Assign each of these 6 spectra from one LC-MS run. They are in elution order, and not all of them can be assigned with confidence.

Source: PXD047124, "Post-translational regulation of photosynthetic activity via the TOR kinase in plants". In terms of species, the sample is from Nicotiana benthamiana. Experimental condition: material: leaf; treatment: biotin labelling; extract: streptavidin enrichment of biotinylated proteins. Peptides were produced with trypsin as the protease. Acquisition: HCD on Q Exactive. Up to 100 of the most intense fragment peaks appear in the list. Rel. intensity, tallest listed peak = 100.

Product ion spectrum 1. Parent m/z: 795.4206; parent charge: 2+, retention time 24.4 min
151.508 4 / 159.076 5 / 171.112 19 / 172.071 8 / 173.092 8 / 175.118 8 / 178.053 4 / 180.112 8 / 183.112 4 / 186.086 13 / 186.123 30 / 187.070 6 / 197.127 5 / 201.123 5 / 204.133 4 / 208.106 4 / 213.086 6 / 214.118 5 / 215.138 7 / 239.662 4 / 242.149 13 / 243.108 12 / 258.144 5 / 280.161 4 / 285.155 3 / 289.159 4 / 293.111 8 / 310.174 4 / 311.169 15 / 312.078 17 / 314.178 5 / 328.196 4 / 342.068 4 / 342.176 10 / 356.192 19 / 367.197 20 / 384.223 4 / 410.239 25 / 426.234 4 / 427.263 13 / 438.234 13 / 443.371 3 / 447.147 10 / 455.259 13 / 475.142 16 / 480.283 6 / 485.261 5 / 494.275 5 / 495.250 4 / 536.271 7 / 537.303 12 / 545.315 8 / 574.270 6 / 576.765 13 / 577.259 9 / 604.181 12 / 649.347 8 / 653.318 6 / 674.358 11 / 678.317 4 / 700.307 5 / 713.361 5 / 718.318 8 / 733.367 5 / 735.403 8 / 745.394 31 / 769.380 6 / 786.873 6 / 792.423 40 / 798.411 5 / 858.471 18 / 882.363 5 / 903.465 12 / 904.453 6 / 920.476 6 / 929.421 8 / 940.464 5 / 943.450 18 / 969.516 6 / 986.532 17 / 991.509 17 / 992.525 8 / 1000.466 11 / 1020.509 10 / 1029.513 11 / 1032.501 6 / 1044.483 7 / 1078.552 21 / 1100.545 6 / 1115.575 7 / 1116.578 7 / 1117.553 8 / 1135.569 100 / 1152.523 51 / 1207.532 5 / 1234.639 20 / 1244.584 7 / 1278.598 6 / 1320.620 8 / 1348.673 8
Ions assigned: y2 +KY 310.174, y3 +G 367.197, y4 +L 480.283, y5 +G 537.303, y7 +PT 735.403, y8 +G 792.423, y9 +Q 920.476, y10 +A 991.509, y11 +S 1078.552, y12 +G 1135.569, y13 +V 1234.639, y14 +N 1348.673, b2 +LG 171.112, b3 +A 242.149, b4 +N 356.192, b5 +V 455.259, b9 798.411, y9-NH3 903.465, y12-H2O 1117.553, b5-NH3 438.234, b6-H2O 494.275, b6-NH3 495.250, b8-NH3 653.318, a4 328.196, a5 427.263, internal GAN 243.108, internal ANV 285.155, internal GANV 342.176, internal PTGLG 426.234
Candidate peptides:
1. LGANVGSAQGPTGLGKY 0.99
Formula: C69H112N20O23 | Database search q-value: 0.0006

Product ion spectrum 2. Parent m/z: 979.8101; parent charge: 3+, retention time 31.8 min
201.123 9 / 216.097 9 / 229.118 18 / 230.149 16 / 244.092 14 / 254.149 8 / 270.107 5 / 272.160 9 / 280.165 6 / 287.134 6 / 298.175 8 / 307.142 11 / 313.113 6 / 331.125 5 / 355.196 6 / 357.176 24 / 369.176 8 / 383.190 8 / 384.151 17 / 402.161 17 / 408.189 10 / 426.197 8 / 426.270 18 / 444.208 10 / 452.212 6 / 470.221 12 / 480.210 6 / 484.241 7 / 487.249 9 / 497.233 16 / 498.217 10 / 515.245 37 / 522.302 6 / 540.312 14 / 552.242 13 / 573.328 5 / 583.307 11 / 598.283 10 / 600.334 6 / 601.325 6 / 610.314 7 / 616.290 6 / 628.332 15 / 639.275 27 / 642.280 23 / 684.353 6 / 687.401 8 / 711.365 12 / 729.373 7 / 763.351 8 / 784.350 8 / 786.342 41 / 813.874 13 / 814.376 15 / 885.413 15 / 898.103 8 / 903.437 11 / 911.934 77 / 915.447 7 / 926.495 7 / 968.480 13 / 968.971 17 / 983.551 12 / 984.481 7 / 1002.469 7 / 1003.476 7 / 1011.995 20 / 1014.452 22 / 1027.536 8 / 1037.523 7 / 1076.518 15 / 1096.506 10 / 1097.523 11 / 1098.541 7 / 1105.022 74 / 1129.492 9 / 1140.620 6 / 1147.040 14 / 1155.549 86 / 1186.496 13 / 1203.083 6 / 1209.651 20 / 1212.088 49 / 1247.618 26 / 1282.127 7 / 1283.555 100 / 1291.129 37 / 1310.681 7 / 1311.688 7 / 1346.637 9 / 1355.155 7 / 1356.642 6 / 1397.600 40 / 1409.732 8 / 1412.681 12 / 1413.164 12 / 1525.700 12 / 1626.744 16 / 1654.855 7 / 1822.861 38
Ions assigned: -
Candidate peptides: unknown

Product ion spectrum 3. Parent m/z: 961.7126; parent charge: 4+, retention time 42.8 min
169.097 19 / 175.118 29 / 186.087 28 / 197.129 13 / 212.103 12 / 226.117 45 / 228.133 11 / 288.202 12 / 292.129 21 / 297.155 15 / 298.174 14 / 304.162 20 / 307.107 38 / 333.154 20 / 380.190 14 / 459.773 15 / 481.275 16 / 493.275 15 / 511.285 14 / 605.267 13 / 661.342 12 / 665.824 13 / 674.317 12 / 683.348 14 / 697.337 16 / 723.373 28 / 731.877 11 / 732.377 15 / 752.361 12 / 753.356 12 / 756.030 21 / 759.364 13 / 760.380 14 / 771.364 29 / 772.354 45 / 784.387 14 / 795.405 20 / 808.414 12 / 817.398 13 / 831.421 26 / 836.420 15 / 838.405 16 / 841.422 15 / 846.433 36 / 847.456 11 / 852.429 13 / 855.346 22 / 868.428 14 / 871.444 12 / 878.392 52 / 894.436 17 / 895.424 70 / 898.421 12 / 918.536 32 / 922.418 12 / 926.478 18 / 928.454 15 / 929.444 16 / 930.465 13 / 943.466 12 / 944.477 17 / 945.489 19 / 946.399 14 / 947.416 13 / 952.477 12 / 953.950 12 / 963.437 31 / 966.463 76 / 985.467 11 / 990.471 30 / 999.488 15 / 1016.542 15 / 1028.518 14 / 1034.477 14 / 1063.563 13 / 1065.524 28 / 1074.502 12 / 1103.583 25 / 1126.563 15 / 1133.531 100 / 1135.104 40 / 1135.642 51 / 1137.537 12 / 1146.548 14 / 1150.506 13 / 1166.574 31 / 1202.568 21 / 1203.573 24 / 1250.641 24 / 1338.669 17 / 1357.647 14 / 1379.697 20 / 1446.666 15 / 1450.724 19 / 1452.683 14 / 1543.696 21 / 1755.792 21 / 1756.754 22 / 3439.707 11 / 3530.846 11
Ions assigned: y1 +R 175.118, y2 +E 304.162, y4 +WD 605.267, y7 +PED 946.399, y8 +K 1074.502, y9 +K 1202.568, y11 +ED 1446.666, y12 +P 1543.696, y12++ 772.354, y14 +PD 1755.792, y14++ 878.392, y16++ +TI 985.467, b2 +AN 186.087, b3 +F 333.154, y9 13C 1203.573
Candidate peptides:
1. ANFLSDDDFEPPLIPAETIPDPEDKKPEDWDER with an M+3 precursor 0.90
Formula: C171H250N40O61 | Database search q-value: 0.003

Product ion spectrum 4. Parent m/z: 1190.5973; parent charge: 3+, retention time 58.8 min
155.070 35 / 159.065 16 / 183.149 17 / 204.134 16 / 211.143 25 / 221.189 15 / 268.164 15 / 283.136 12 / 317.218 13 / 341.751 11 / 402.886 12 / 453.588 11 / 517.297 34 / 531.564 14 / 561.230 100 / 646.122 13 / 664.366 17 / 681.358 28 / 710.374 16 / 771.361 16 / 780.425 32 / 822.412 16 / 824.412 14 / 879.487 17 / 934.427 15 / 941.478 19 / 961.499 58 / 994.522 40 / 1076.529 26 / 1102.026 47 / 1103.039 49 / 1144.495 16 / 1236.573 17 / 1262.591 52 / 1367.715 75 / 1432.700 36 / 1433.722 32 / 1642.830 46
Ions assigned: -
Candidate peptides: none found

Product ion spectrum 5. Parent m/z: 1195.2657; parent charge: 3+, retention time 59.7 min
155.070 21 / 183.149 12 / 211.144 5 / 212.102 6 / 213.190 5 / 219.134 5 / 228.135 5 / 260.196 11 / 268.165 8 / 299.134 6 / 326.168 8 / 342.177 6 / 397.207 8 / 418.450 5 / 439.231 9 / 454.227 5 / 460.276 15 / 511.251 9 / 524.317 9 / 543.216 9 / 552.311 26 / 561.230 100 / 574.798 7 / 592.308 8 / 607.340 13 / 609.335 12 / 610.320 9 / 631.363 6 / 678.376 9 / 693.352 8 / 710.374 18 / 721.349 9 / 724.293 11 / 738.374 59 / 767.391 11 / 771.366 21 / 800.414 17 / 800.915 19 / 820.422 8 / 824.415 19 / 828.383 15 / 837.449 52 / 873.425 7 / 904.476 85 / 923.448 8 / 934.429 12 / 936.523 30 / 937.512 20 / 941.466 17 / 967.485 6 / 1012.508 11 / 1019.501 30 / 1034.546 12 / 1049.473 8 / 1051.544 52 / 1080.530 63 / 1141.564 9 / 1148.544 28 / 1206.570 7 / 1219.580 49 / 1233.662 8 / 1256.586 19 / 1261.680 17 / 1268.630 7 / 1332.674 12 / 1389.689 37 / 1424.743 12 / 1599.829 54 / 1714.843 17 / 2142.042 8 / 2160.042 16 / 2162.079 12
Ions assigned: y2 +LK 260.196, y4 +AE 460.276, y5 +F 607.340, y6 +A 678.376, y8 +PE 904.476, y9 +D 1019.501, y10 +E 1148.544, y11 +A 1219.580, y12 +L 1332.674, y13 +G 1389.689, y15 +PL 1599.829, y15++ 800.414, y16 +D 1714.843, y21 2160.042, y21++ 1080.530, b2 +[Carbamidomethyl]-VA 228.135, b4 +GG 342.177, b5 +P 439.231, b6 +L 552.311, b7 +G 609.335, b8 +E 738.374, b9 +V 837.449, b10 +V 936.523, b11 +D 1051.544, b13 +PL 1261.680, b14 +Y 1424.743, y21-H2O 2142.042, a6 524.317, internal PL-CO 183.149, internal PL 211.144, internal GGP 212.102, internal GPL 268.165, internal PGGS 299.134, internal DPL 326.168, internal PLGE 397.207, internal PGGSFD 561.230, y15++ 13C 800.915
Candidate peptides:
1. [Carbamidomethyl]-VAGGPLGEVVDPLYPGGSFDPLGLAEDPEAFAELK 0.60

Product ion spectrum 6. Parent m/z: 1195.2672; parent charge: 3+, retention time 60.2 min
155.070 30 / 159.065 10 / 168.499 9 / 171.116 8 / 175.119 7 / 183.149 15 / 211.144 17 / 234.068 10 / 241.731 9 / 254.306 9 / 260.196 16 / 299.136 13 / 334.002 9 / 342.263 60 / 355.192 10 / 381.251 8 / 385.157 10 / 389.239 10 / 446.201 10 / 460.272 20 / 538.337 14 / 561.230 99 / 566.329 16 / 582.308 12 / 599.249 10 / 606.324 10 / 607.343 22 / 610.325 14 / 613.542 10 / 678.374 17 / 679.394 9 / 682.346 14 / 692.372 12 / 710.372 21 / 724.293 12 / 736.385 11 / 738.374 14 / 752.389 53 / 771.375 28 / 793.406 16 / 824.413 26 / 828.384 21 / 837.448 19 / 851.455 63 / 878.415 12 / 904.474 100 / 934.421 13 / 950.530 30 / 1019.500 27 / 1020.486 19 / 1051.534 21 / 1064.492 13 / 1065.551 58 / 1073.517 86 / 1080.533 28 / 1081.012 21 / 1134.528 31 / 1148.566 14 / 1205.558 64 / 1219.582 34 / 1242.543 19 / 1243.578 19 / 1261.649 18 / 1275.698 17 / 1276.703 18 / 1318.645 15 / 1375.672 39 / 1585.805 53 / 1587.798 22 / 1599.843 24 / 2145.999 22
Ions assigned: y2 +LK 260.196, y3 +E 389.239, y4 +A 460.272, y5 +F 607.343, y6 +A 678.374, y8 +PE 904.474, y9 +D 1019.500, y10 +D 1134.528, y11 +A 1205.558, y12 +L 1318.645, y13 +G 1375.672, y15 +PL 1585.805, y15++ 793.406, y21++ 1073.517, b6 566.329, b8 +GE 752.389, b9 +V 851.455, b10 +V 950.530, b11 +D 1065.551, b13 +PL 1275.698, internal PL-CO 183.149, internal PL 211.144, internal PGGS 299.136, internal PLGL 381.251, internal PGGSF 446.201, internal PGGSFD 561.230, b13 13C 1276.703
Candidate peptides:
1. [Carbamidomethyl]-IAGGPLGEVVDPLYPGGSFDPLGLADDPEAFAELK 0.60